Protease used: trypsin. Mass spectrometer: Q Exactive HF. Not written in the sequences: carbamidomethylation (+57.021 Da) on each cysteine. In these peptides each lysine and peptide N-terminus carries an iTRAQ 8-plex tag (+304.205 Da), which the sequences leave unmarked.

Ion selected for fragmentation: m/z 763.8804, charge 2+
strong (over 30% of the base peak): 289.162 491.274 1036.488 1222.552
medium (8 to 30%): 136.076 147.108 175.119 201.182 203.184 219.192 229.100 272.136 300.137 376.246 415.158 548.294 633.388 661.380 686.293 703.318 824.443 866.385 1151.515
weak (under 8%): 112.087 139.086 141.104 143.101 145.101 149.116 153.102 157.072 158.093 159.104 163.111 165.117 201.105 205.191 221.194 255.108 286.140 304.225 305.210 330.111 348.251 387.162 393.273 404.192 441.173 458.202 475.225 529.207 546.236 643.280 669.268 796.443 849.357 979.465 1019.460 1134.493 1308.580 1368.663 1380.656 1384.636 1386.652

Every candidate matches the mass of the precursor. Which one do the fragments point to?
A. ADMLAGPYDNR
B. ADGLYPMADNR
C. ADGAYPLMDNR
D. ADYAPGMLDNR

B
How many b and y ions does each candidate match? 7 for A, 14 for B, 9 for C and 7 for D.

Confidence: confident, 99%
Marked peaks: 112.087 immonium R-NH3, 136.076 immonium Y, 158.093 y1-NH3, 175.119 y1, 201.105 internal PM-CO, 229.100 internal PM, 272.136 y2-NH3, 286.140 internal DGL, 289.162 y2, 300.137 internal PMA, 305.210 whole tag, 348.251 a1, 376.246 b1, 387.162 y3-NH3, 404.192 y3, 458.202 y4-NH3, 475.225 y4, 491.274 b2, 529.207 internal PMADN, 548.294 b3, 633.388 a4, 661.380 b4, 686.293 y6-NH3, 703.318 y6, 824.443 b5, 849.357 y7-NH3, 866.385 y7, 979.465 y8, 1019.460 y9-NH3, 1036.488 y9, 1134.493 y10-NH3, 1151.515 y10